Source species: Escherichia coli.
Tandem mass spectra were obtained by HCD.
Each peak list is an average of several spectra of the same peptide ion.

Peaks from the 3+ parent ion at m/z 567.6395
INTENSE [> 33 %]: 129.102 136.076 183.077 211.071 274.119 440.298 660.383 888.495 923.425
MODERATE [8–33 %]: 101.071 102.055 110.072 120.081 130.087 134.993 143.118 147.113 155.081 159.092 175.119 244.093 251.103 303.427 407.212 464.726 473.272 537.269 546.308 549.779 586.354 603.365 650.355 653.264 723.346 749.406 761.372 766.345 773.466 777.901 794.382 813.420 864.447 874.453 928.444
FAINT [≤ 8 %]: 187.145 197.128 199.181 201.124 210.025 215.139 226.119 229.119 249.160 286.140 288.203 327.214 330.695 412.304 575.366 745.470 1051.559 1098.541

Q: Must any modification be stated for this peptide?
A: Yes, the peptide carries oxidation on M11.

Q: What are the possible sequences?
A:
1. RVALYGIDYLM(ox)KDK	confident

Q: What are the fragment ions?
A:
ion	m/z
b6	660.383
Imm-Y	136.076
b4	440.298
y1-H2O	129.102
b8	888.495
y7	928.444
y4	537.269
y1	147.113
y6	813.420
b2-NH3 2+	120.081
y7-CH4SO	864.447
b5	603.365
y5	650.355
y1-NH3	130.087
y6 2+	407.212
b7	773.466
y4-CH4SO	473.272
precursor-CH4SO 3+	546.308
y7 2+	464.726
y5-CH4SO	586.354
y9 2+	549.779
b13 2+	777.901
a7	745.470
b9	1051.559
internal GID	286.140
b3	327.214
b6 2+	330.695
y9	1098.541
a4	412.304
a5	575.366
internal ID	229.119
internal ID-CO	201.124

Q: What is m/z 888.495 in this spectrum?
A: Peak at m/z 888.495, assigned b8: the first 8 residues (RVALYGID), charge 1+.

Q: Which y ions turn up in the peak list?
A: y1, y4, y5, y6, y7 and y9.

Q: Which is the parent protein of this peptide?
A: Formate acetyltransferase 1 (pflB, P09373), residues 184 to 197.

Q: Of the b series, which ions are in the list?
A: b3, b4, b5, b6, b7, b8, b9 and b13.